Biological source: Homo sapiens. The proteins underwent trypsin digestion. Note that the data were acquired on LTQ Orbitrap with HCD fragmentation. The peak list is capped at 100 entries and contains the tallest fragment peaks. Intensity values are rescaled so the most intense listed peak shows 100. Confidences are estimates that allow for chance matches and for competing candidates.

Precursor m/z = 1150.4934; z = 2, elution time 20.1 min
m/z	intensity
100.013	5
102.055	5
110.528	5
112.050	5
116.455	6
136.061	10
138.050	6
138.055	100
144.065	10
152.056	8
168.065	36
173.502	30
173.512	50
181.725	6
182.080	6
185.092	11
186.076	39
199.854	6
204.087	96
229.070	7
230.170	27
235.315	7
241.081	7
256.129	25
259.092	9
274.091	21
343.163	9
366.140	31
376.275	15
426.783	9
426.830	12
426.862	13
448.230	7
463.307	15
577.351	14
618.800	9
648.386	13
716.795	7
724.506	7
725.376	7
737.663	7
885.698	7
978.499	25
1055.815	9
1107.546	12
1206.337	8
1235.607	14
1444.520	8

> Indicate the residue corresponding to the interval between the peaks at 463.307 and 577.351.
Taking the difference yields 114.044, in agreement with asparagine (N), residue mass 114.043.

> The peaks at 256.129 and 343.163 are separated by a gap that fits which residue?
Difference 87.034, in line with serine (S) (residue mass 87.032).

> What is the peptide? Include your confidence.
(+42.01)-AAASSSDSDAC(+57.02)GAESNEANSK(+229.16)
Assignment confidence: very high, 99%

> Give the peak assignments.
{"230.170": "whole tag", "256.129": "b3", "978.499": "y7", "376.275": "y1", "463.307": "y2", "577.351": "y3", "1235.607": "y10", "648.386": "y4", "1107.546": "y8", "185.092": "b2", "343.163": "b4", "102.055": "Imm-E"}